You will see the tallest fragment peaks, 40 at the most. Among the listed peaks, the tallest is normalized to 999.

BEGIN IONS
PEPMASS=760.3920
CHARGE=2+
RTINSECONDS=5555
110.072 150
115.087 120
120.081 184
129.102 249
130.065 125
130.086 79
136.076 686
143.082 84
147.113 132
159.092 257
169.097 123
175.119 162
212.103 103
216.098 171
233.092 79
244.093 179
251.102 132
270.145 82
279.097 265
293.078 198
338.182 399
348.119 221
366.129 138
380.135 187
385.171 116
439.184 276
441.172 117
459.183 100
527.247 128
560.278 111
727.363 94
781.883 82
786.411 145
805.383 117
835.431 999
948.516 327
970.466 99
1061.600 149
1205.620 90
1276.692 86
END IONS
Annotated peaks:
- y1, 175.12
- y2, 338.18
- y7, 835.43
- y8, 948.52
- y9, 1061.60
- y11, 1276.69
- b2, 244.09
- b4, 459.18
- b4-H2O, 441.17
- a2, 216.10
- int PA, 169.10
- int DY-CO, 251.10
- int PAT, 270.15
- int DY, 279.10
- immonium Y, 136.08
Best match: NENTLLPATLDYR
ID confidence: 99%
Modifications: none
Chemical formula: C66H106N18O23
Calculated mass: 1518.7678 Da
Precursor error: +1.1 ppm
Intensity explained: 53%
Bond coverage: 6 of 12
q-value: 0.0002

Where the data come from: Cleavage enzyme: trypsin. Instrument and fragmentation method: Q Exactive HF, HCD.